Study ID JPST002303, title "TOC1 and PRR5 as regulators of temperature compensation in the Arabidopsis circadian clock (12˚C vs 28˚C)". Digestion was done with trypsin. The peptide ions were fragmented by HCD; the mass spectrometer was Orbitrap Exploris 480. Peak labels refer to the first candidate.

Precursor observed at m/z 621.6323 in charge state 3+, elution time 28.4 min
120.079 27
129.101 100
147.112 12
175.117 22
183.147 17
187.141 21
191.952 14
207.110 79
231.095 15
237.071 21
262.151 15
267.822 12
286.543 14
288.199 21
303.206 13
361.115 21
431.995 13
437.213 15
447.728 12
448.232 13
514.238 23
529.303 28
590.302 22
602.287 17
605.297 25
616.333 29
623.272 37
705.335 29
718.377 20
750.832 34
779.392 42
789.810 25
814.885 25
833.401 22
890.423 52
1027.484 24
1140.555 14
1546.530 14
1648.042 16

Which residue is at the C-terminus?
It is arginine (R).

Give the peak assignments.
mz,ion
175.12,y_1
605.30,y_5
718.38,y_6
833.40,y_7
890.42,y_8
1027.48,y_9
514.24,y_9++
1140.56,y_10
750.83,y_13++
814.89,y_14++
207.11,a_2
361.12,int C[+57.0215]EA
120.08,imm F

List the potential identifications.
SFKC[+57.0215]EALHGDISQSQR
Reliability: firm

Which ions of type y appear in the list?
y1, y5, y6, y7, y8, y9, y10, y13 and y14.

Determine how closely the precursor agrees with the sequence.
The m/z should be 621.6320 in theory, so the error is +0.5 ppm.